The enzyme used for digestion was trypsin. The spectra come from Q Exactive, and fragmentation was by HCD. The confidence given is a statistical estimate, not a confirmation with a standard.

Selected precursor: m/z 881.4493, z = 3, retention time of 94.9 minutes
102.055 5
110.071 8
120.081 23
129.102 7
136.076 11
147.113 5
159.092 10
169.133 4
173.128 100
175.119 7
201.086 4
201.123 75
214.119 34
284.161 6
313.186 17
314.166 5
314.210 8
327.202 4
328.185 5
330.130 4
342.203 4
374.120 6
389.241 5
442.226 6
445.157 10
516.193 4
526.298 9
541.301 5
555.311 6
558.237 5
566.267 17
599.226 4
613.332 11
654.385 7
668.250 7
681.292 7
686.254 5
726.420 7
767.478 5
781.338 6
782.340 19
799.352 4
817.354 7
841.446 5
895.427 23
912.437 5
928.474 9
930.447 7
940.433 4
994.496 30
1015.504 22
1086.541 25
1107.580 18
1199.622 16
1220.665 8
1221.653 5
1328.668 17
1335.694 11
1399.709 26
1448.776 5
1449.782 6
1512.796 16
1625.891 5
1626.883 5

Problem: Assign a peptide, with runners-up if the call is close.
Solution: SIISTADEEALLAELASSDLSHLEK
Reliability: 99%

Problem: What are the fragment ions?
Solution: 147.113 y1; 389.241 y3; 526.298 y4; 613.332 y5; 726.420 y6; 841.446 y7; 928.474 y8; 1015.504 y9; 1086.541 y10; 1199.622 y11; 1328.668 y12; 1399.709 y13; 1512.796 y14; 1625.891 y15; 201.123 b2; 314.210 b3; 129.102 y1-H2O; 555.311 b6-H2O; 173.128 a2; 201.086 int. EA; 330.130 int. EEA; 374.120 int. DEE; 445.157 int. ADEE; 102.055 Imm-E; 110.071 Imm-H; 1626.883 y15 M+1

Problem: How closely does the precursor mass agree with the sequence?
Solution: Theoretical m/z 881.4518; mass error -2.8 ppm.